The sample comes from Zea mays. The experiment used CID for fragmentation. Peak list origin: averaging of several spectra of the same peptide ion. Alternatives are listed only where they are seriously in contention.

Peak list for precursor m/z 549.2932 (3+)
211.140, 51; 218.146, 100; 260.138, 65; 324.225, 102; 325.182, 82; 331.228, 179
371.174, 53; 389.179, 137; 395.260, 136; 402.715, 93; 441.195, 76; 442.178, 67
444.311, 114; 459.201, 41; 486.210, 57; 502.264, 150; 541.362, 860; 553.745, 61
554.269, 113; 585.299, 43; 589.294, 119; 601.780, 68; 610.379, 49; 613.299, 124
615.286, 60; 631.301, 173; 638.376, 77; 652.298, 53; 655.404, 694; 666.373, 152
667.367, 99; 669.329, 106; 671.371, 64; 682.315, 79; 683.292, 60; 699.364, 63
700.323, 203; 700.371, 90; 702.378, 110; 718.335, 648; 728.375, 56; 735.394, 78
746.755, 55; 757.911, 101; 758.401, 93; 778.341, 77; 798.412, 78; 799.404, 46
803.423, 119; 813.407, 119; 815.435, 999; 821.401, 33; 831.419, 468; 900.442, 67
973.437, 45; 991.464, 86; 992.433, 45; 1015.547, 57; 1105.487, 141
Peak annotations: 218.15 y2 +AK, 331.23 y3 +I, 444.31 y4 +I, 541.36 y5 +P, 655.40 y6 +N, 815.44 y7 +C[Carbamidomethyl], 1015.55 y9 +SL, 757.91 y13²⁺, 260.14 b2 +MK, 389.18 b3 +E, 502.26 b4 +L, 631.30 b5 +E, 718.34 b6 +S, 831.42 b7 +L, 991.46 b8 +C[Carbamidomethyl], 1105.49 b9 +N, 601.78 b10²⁺ +P, 638.38 y6-NH3, 798.41 y7-NH3, 371.17 b3-H2O, 613.30 b5-H2O, 700.32 b6-H2O, 813.41 b7-H2O, 973.44 b8-H2O, 803.42 a7, 211.14 internal PI, 324.23 internal PII, 325.18 internal NPI, 395.26 internal PIIA, 459.20 internal ELES, 758.40 y13²⁺+i, 799.40 y7-NH3+i
Candidate peptides:
* MKELESLC[Carbamidomethyl]NPIIAK: 99%
PTMs: carbamidomethylation on C8 | Chemical formula: C71H124N18O22S2 | Order taken from the database: A13-K14